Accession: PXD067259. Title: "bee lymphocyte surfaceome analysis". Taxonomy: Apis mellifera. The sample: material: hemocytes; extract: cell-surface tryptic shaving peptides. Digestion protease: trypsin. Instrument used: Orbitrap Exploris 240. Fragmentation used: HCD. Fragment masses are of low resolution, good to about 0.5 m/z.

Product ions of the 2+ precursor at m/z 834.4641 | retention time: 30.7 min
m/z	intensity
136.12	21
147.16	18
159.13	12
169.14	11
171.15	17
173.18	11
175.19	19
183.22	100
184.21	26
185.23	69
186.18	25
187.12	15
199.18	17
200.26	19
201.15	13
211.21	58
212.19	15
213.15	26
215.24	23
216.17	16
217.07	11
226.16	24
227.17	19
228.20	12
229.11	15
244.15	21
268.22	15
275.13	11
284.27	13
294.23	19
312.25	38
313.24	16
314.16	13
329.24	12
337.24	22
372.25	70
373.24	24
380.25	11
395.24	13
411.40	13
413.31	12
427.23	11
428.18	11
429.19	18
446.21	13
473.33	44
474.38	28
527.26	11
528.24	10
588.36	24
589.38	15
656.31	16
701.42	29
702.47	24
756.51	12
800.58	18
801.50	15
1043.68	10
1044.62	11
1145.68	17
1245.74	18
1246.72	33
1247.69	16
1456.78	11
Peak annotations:
* 147.16 = y1
* 185.23 = a2
* 213.15 = b2
* 275.13 = y2
* 372.25 = y3
* 373.24 = y3 isotope
* 473.33 = y4
* 588.36 = y5
* 701.42 = y6
* 800.58 = y7
* 1043.68 = y9
* 1245.74 = y11
Top candidate: IVPLTTNEVIDTPQK
Probability: 99%
Molecular formula: C74H126N18O25
Calculated monoisotopic mass: 1666.9142 Da
Share of listed intensity explained: 27%
Taxon: Apis mellifera
Peptide ends: one end was not made by the enzyme
Residues the ladder does not order: I1-V2, P3-L4, N7-E8